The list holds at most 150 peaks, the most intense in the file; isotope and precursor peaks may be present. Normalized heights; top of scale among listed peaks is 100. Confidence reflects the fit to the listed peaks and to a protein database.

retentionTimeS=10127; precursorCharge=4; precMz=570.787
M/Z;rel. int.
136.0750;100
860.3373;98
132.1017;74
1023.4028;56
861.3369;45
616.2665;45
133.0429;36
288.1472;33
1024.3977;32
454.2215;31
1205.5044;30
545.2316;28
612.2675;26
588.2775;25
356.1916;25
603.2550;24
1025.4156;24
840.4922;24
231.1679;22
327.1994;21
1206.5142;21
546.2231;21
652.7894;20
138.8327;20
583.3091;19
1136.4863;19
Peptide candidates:
1) RMPC[Carbamidomethyl]AEDYLSVVLNQLC[Carbamidomethyl]VL	99%
Modifications: carbamidomethylation on C4 and carbamidomethylation on C17
Formula: C98H162N26O30S3
Bond coverage: 9 of 18
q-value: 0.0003
Taxon: Homo sapiens
Measured neutral mass: 2279.119 Da
Order not fixed by the main ion series: R1-M2, P3-C4, E6-D7, V11-C17
Labelled peaks:
  132.10 y_1
  231.17 y_2
  288.15 b_2
  545.23 b_4
  616.27 b_5
  860.34 b_7
  1023.40 b_8
  1136.49 b_9
  612.27 b_10++
  1205.50 b_10-H2O
  603.26 b_10-H2O++
  652.79 b_11-H2O++
  588.28 a_5
  327.20 int VLN
  356.19 int LNQ
  133.04 Imm-C(cam)
  136.08 Imm-Y
  861.34 b_7 isotope
  1024.40 b_8 isotope
  1206.51 b_10-H2O isotope

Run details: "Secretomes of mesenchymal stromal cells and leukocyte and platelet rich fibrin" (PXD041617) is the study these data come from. Sample source (organism): Homo sapiens. Recorded for this sample: material: L-PRF conditioned medium; extract: conditioned medium, 3 kDa ultrafiltration. The protease used was trypsin. Instrument: LTQ Orbitrap Elite (fragmentation by HCD).